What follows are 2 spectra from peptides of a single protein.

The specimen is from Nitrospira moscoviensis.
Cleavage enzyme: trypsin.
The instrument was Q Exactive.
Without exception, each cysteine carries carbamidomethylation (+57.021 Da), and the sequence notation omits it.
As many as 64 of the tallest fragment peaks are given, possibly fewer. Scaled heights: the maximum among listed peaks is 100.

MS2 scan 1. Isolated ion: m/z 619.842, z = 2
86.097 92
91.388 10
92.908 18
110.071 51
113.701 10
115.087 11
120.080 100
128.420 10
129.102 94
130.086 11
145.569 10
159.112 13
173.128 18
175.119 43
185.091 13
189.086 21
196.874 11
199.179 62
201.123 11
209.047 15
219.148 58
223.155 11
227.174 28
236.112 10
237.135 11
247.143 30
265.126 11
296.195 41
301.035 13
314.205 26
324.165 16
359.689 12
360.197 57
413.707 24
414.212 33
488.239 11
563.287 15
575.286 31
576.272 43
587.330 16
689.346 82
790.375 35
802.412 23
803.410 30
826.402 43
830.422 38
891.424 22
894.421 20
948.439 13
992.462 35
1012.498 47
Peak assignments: 175.119 y1, 360.197 y3, 576.272 y5, 689.346 y6, 826.402 y7, 413.707 y7(2+), 1012.498 y9, 227.174 b2, 314.205 b3, 296.195 b3-H2O, 199.179 a2, 173.128 internal IS-CO, 201.123 internal IS, 237.135 internal VH, 324.165 internal SVH, 86.097 imm. L/I, 110.071 imm. H
Assignment: LISVHLTDGQR (99%)

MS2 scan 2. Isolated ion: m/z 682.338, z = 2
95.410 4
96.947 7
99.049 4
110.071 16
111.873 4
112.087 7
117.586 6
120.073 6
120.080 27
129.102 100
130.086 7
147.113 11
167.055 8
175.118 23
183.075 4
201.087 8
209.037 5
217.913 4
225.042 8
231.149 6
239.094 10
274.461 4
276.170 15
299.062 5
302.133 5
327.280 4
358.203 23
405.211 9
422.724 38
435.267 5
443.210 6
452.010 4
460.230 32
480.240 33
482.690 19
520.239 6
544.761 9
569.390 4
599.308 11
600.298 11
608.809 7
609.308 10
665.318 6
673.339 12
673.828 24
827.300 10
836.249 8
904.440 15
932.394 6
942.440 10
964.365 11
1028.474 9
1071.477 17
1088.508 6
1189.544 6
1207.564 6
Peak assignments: 175.118 y1, 460.230 y4, 358.203 y6(2+), 422.724 y7(2+), 480.240 y8(2+), 1088.508 y9, 544.761 y9(2+), 608.809 y10(2+), 276.170 b2, 405.211 b3, 520.239 b4, 904.440 b7, 1189.544 b10, 443.210 y4-NH3, 599.308 y5-NH3, 942.440 y8-NH3, 1071.477 y9-NH3, 600.298 y10-NH3(2+), 673.339 precursor-H2O(2+), 673.828 precursor-NH3(2+), 112.087 imm. R-NH3, 120.080 imm. F, 609.308 y10(2+) iso1
Assignment: FKEDEVRPMGR (99%)

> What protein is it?
DNA gyrase subunit A (gyrA, A0A0K2G694).

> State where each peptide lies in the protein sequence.
LISVHLTDGQR (648-658), FKEDEVRPMGR (672-682).

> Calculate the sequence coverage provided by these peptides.
22 of 824 residues; coverage 3%.